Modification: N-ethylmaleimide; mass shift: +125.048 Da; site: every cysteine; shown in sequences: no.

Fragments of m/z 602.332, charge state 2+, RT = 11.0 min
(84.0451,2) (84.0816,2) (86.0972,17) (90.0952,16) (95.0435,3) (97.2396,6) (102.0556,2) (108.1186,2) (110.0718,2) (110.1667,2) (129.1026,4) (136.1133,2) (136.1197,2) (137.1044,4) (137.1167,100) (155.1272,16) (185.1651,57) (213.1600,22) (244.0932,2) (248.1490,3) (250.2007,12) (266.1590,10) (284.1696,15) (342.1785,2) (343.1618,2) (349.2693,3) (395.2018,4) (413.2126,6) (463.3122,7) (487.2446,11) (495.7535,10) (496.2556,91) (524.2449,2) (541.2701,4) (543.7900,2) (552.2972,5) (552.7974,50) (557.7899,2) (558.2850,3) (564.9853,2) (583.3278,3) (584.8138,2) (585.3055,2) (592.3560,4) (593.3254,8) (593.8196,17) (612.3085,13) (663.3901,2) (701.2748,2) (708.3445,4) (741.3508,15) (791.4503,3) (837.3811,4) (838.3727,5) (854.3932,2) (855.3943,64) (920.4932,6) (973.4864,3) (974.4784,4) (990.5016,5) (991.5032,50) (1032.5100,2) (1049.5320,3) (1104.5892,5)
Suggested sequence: VLK[Label:13C(6)15N(2)]NEAQEEK[Label:13C(6)15N(2)] - 99%
Formula: C38[13C]12H86N10[15N]4O19; Theoretical neutral mass: 1202.6478 Da; Intensity explained: 86%; From protein: T-complex protein 1 subunit beta (CCT2, Q9W392); Residues the ladder does not order: none
Fragment annotation: 84.0451 immonium E-H2O, 86.0972 immonium L/I, 102.0556 immonium E, 137.1167 y1-H2O, 155.1272 y1, 185.1651 a2, 213.1600 b2, 244.0932 internal-NE, 250.2007 internal-LK[Label:13C(6)15N(2)], 266.1590 y2-H2O, 284.1696 y2, 349.2693 b3, 395.2018 y3-H2O, 413.2126 y3, 463.3122 b4, 496.2556 y8^2+, 524.2449 y4-NH3, 541.2701 y4, 543.7900 y9-H2O^2+, 552.7974 y9^2+, 592.3560 b5, 593.3254 precursor-H2O^2+, 593.8196 precursor-NH3^2+, 612.3085 y5, 663.3901 b6, 741.3508 y6, 791.4503 b7, 837.3811 y7-H2O, 838.3727 y7-NH3, 855.3943 y7, 920.4932 b8, 973.4864 y8-H2O, 974.4784 y8-NH3, 991.5032 y8, 1032.5100 b9-NH3, 1049.5320 b9, 1104.5892 y9

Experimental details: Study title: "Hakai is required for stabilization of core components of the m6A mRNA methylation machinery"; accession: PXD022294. Organism: Drosophila melanogaster. Experimental condition: strain: S2R+; material: cells; silac mix: Hakai knockdown (heavy) vs lacZ control knockdown (light), forward. The peptides result from digestion with trypsin. These are HCD spectra acquired on Q Exactive Plus.